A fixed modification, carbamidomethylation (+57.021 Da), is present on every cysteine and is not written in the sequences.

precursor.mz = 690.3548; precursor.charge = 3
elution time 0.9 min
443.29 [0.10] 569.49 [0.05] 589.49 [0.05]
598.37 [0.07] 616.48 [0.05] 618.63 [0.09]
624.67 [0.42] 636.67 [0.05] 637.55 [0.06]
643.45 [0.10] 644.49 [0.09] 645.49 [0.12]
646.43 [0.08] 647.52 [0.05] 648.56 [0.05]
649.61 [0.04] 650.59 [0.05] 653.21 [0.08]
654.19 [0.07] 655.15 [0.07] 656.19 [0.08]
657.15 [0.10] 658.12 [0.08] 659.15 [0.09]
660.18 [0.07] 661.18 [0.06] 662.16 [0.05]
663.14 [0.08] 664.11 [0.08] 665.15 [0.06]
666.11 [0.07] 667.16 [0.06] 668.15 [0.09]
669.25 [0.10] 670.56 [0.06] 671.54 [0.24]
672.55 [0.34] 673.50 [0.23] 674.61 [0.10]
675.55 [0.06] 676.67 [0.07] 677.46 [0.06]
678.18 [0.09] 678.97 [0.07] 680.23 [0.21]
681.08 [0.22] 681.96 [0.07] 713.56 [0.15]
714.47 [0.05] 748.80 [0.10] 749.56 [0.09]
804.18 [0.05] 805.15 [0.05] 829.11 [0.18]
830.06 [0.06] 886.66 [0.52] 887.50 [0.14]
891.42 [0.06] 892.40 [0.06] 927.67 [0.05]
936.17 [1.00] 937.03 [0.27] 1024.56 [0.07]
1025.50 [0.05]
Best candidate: VVVDCANGATYHIAPNVLR 0.99
PTMs: only the fixed ones; Molecular formula: C90H145N27O27S; Precursor mass error: -4.7 ppm; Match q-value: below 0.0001; Precursor neutral mass: 2068.043 Da
Ion assignments:
- y5, 598.37
- y17^3, 624.67
- y13^2, 713.56
- y15^2, 829.11
- y16^2 or b9, 886.66
- y17^2, 936.17

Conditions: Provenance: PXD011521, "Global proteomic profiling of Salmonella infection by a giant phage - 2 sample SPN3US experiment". The digest was prepared with trypsin. Instrument of acquisition: LTQ Orbitrap Velos. Fragment masses are of low resolution, good to about 0.5 m/z.